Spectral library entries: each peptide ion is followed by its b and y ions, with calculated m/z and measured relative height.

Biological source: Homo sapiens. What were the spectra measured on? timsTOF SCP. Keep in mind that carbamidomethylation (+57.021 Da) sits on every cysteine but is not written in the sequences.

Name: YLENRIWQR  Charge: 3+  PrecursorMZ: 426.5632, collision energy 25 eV
303.178 39 y2
436.746 100 y6(2+)
489.257 42 y3
501.267 61 y7(2+)
557.809 61 y8(2+)
602.341 49 y4
676.341 11 b5

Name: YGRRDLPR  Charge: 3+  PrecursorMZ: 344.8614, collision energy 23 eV
267.151 63 b4(2+)
272.172 80 y2
324.664 46 b5(2+)
328.696 63 y5(2+)
385.256 100 y3
500.283 34 y4
533.294 12 b4
656.384 48 y5

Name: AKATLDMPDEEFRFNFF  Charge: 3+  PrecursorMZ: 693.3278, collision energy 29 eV
300.671 78 b6(2+)
313.155 38 y2
372.224 61 b4
439.221 100 y6(2+)
472.231 40 b9(2+)
485.308 90 b5
536.753 87 b10(2+)
574.266 87 y4
600.335 81 b6
601.274 37 b11(2+)
674.304 59 y10(2+)
674.808 83 b12(2+)
730.367 31 y5
731.376 66 b7
752.859 54 b13(2+)
826.393 37 b14(2+)
877.436 37 y6
883.414 64 b15(2+)
943.455 40 b9
956.949 70 b16(2+)
1006.478 41 y7
1135.521 52 y8

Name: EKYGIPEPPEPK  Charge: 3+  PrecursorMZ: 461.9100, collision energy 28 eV
244.166 62 y2
296.160 58 b5(2+)
397.208 15 y7(2+)
470.261 39 y4
478.230 37 b4
567.314 100 y5
591.314 51 b5
688.366 41 b6
793.409 46 y7

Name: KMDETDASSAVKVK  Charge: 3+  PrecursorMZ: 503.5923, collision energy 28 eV
260.143 50 b2
272.694 15 y5(2+)
316.211 56 y6(2+)
374.276 49 y3
375.170 51 b3
395.245 44 y8(2+)
439.682 67 b8(2+)
473.345 68 y4
483.198 17 b9(2+)
504.212 100 b4
544.382 49 y5
605.260 14 b5
631.414 47 y6
632.298 51 b12(2+)
681.832 32 b13(2+)
690.837 60 y13(2+)
718.446 34 y7
720.287 38 b6
789.483 8 y8
791.324 45 b7
878.356 40 b8

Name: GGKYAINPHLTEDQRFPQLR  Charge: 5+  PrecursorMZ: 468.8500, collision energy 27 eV
288.203 60 y2
406.208 47 b4
416.262 77 y3
469.746 79 b9(2+)
472.775 79 y7(2+)
477.246 53 b5
513.314 100 y4
645.333 72 y10(2+)
660.383 90 y5
701.875 81 y11(2+)
704.373 49 b7
818.931 72 y13(2+)
938.484 45 b9

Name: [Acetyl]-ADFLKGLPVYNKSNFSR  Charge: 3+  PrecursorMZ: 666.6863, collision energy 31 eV
376.150 88 b3
409.219 46 y3
489.234 59 b4
508.251 33 y8(2+)
523.262 58 y4
610.294 57 y5
662.854 61 y11(2+)
691.365 53 y12(2+)
738.389 51 y6
738.398 72 b13(2+)
755.412 56 y13(2+)
787.435 100 b7
852.432 39 y7
885.489 26 y15(2+)

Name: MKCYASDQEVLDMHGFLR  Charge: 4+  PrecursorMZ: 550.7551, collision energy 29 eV
260.143 23 b2
288.203 24 y2
315.180 43 y5(2+)
380.700 45 y6(2+)
420.173 53 b3
435.271 37 y3
438.213 37 y7(2+)
492.293 100 y4
494.755 93 y8(2+)
544.289 74 y9(2+)
557.221 18 b9(2+)
583.237 27 b4
608.811 44 y10(2+)
629.352 47 y5
654.274 22 b5
672.840 38 y11(2+)
730.354 24 y12(2+)
741.306 24 b6
760.392 23 y6
773.870 26 y13(2+)
809.388 51 y14(2+)
856.333 5 b7
875.419 18 y7
984.391 14 b8
988.503 26 y8
1087.572 27 y9

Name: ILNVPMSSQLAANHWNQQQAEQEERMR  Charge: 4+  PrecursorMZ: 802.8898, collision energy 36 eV
227.175 73 b2
341.218 100 b3
440.287 11 b4
462.261 39 y3
489.227 72 y7(2+)
588.775 15 y9(2+)
591.303 53 y4
716.833 31 y11(2+)
738.885 50 b14(2+)
773.855 16 y12(2+)
842.444 57 b8
848.404 73 y6
866.895 43 y13(2+)
1048.484 73 y8
1120.025 42 y18(2+)
1336.606 49 y22(2+)